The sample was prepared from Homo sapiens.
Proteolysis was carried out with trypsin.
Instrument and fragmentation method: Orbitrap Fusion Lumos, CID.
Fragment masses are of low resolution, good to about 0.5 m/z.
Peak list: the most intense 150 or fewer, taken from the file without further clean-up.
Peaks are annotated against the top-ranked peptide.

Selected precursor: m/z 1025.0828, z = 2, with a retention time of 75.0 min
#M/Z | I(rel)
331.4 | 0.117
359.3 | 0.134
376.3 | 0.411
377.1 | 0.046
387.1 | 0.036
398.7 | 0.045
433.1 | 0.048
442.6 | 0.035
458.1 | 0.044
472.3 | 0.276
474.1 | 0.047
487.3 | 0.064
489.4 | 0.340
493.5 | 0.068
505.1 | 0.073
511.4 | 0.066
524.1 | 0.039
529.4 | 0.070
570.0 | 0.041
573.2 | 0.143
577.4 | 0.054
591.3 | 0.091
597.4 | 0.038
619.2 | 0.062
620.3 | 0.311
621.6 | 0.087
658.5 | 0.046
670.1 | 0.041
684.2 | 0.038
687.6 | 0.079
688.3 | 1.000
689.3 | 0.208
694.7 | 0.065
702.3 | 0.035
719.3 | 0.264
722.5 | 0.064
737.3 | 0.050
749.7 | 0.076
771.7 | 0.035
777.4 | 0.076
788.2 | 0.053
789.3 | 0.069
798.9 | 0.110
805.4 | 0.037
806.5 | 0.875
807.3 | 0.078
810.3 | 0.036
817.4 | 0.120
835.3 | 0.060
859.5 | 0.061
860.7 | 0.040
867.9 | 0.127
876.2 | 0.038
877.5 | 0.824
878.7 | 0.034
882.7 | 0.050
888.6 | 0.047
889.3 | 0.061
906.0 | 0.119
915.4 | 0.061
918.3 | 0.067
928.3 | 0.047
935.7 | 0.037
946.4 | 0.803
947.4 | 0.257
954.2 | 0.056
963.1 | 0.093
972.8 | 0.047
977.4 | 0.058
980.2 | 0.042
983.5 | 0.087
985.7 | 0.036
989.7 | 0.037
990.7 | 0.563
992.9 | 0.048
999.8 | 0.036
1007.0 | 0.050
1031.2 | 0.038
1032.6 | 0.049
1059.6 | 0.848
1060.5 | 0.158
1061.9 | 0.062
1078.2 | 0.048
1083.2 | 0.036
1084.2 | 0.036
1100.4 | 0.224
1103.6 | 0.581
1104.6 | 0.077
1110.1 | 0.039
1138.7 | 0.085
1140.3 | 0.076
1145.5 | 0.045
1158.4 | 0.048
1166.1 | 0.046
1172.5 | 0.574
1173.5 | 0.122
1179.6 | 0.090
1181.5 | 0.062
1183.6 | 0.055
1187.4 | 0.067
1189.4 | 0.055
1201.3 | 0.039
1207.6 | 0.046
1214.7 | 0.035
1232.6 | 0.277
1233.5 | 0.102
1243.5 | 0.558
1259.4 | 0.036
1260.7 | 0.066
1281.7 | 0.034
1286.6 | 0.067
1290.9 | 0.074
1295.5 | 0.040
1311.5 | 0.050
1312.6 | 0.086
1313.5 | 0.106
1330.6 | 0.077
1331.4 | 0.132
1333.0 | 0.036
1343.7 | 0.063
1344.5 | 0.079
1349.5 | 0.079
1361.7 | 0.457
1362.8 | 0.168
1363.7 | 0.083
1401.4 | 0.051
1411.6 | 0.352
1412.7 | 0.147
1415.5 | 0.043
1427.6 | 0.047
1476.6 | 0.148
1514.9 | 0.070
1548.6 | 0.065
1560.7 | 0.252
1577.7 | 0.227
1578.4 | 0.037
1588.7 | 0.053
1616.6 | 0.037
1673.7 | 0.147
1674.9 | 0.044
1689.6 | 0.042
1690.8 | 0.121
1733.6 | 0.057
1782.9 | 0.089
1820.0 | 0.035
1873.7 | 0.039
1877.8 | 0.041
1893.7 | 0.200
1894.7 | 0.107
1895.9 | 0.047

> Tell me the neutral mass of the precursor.
2048.151 Da, i.e. (m/z − 1.00728) × 2.

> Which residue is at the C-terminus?
The residue is lysine (K).

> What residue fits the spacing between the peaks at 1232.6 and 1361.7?
The residue mass of glutamate (E) is 129.0, which matches the gap of 129.1.

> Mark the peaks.
b4 (688.3), y5 (806.5), b7 (1059.6), y6 (877.5), b6 (946.4), y8 (1103.6), b8 (1172.5), y7 (990.7), b9 (1243.5), y10 (1361.7), y1 (376.3), b11-H2O (1411.6), y2 (489.4), y3 (620.3), y9 (1232.6), b2 or y2-NH3 (472.3), y4 (719.3), b6 M+1 (947.4), b12 (1560.7), y12 (1577.7), b4 M+1 (689.3), y10 M+1 (1362.8), b7 M+1 (1060.5), y11 (1476.6), b11-H2O M+1 (1412.7), b13 (1673.7), b3 (573.2), b1 or y1-NH3 (359.3), b8 M+1 (1173.5), y13 (1690.8), b5 (817.4), y9 M+1 (1233.5), b10-H2O (1312.6), y5 M+1 (807.3), y8 M+1 (1104.6), b10 (1330.6), a6 (918.3), y10-H2O (1343.7), y6-H2O (859.5), b13 M+1 (1674.9), y9-H2O (1214.7), y4-NH3 (702.3)

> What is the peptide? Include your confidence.
1. [TMT6plex]-ELTDEEILASVMIK[TMT6plex], probability 99%

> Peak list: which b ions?
b3, b4, b5, b6, b7, b8, b9, b10, b12 and b13.

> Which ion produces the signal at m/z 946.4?
The ion b6 accounts for m/z 946.4: the first 6 residues (ELTDEE), charge 1+.

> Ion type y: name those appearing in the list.
y1, y2, y3, y4, y5, y6, y7, y8, y9, y10, y11, y12 and y13.

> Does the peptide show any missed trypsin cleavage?
Count: 0.